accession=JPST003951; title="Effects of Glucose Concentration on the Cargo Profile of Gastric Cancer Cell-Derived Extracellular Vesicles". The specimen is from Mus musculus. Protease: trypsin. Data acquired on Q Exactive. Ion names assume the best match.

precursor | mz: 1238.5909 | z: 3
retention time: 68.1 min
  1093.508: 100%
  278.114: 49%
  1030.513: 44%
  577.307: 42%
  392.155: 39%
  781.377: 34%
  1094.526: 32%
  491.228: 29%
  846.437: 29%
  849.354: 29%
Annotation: 781.377: y7 | 278.114: b2 +NY | 392.155: b3 +N | 491.228: b4 +V
Interpretation: NYNVPYEPDSVVM[+15.9949]AEAPVGVETDLIDVGFTDDVK
Confidence in the match: 60%
Observed mass: 3712.751 Da